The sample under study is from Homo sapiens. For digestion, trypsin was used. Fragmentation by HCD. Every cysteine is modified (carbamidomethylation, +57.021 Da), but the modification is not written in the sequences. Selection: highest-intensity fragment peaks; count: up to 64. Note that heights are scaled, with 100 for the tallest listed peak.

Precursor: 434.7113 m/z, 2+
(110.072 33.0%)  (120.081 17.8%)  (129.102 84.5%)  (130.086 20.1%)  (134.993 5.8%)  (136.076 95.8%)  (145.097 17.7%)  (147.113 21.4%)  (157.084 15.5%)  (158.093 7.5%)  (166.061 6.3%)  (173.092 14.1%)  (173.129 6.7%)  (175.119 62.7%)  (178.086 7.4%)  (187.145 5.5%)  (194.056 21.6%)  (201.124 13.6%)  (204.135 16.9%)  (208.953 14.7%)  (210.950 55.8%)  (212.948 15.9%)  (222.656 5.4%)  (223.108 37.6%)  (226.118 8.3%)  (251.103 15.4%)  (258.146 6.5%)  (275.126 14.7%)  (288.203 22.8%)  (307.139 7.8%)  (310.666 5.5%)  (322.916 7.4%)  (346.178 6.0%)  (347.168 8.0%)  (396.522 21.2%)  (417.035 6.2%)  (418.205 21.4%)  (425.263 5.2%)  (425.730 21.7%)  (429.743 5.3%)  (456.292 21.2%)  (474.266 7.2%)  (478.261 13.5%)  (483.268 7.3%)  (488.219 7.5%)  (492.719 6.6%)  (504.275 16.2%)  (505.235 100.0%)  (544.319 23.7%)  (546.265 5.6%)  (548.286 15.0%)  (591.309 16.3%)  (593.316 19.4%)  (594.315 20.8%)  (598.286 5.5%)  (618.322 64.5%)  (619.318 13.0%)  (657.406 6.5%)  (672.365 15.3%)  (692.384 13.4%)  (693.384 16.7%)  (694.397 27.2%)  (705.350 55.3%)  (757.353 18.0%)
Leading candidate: YSISAGDR
Confidence: 99%
Mods: none | Error: -0.7 ppm | Matched intensity: 36% | Protein: Protocadherin Fat 4 (FAT4, Q6V0I7) | Protein positions: 726-733 | Stretches of unproven order: G6-D7
Peak identities: 175.119 = y1; 347.168 = y3; 418.205 = y4; 505.235 = y5; 618.322 = y6; 705.350 = y7; 251.103 = b2; 158.093 = y1-NH3; 346.178 = b3-H2O; 223.108 = a2; 136.076 = imm Y